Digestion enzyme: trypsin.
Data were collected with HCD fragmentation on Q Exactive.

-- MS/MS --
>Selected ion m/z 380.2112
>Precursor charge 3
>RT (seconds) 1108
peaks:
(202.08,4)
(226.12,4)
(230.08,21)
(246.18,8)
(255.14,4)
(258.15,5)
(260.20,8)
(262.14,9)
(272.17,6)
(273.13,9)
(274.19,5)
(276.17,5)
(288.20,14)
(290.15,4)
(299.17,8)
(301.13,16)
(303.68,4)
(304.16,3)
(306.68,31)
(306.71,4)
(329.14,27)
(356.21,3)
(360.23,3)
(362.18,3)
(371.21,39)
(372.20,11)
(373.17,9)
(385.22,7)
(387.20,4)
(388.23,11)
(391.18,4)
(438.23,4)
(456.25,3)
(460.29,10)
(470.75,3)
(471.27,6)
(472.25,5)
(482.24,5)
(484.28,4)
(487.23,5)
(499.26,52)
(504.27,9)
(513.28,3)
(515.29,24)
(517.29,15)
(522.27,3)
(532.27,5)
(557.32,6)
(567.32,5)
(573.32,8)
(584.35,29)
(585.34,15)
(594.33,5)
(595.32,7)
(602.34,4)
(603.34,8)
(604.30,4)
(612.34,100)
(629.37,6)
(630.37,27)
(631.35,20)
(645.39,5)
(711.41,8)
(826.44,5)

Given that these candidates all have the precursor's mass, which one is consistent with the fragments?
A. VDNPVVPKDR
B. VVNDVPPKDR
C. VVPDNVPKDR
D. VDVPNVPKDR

Select B (VVNDVPPKDR).

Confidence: very high, 99%
Annotation:
m/z 258.15: y4++
m/z 290.15: y2+
m/z 306.68: y5++
m/z 329.14: int VND
m/z 356.21: y6++
m/z 438.23: int PPKD
m/z 470.75: y8++
m/z 515.29: y4+
m/z 594.33: y5-H2O+
m/z 595.32: y5-NH3+
m/z 612.34: y5+
m/z 711.41: y6+
m/z 826.44: y7+